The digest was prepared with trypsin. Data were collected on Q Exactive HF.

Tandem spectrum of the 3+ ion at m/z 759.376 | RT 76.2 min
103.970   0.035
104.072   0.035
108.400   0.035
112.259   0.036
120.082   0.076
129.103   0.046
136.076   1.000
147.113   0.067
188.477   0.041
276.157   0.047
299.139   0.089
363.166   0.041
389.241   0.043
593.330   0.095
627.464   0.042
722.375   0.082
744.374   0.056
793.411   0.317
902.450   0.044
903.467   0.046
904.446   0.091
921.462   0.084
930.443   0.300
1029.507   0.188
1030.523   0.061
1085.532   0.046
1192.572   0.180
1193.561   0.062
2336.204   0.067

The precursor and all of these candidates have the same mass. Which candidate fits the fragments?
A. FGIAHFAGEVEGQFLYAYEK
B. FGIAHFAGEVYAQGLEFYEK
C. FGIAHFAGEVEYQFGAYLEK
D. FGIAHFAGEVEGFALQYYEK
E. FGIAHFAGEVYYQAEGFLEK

E, namely FGIAHFAGEVYYQAEGFLEK. Number of matched b and y ions: 5 for A, 6 for B, 6 for C, 5 for D and 11 for E.

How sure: high
Ions assigned: y1 147.11; y2 276.16; y3 389.24; y5 593.33; y6 722.38; y7 793.41; y8 921.46; b7 744.37; b9 930.44; b10 1029.51; b11 1192.57; y1-H2O 129.10; y8-H2O 903.47; y8-NH3 904.45; a9 902.45; int. YQA 363.17; immonium F 120.08; immonium Y 136.08